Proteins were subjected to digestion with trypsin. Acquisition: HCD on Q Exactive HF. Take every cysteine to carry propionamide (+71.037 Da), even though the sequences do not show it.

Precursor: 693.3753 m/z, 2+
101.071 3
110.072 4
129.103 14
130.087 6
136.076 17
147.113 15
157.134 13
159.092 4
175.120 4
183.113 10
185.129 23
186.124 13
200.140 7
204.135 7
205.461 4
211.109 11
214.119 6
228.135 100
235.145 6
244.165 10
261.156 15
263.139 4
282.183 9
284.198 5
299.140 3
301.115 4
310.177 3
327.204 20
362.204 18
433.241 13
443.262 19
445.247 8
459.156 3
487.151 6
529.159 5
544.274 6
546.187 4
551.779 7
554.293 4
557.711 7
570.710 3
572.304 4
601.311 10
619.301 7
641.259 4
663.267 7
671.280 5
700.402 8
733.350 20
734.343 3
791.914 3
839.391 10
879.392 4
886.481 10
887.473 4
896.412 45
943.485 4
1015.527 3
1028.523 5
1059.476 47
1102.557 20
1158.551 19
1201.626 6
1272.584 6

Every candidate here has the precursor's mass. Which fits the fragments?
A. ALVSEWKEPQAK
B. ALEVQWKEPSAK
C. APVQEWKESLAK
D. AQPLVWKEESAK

Which one? A, ALVSEWKEPQAK. The number of matched b and y ions is 13 for A, 4 for B, 1 for C and 1 for D.

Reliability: confident
Peak identities: 147.113 is y1, 443.262 is y4, 572.304 is y5, 700.402 is y6, 886.481 is y7, 1015.527 is y8, 1102.557 is y9, 551.779 is y9 2+, 1201.626 is y10, 601.311 is y10 2+, 185.129 is b2, 284.198 is b3, 943.485 is b8, 129.103 is y1-H2O, 130.087 is y1-NH3, 200.140 is y2-H2O, 554.293 is y5-H2O, 157.134 is a2, 101.071 is imm. Q, 159.092 is imm. W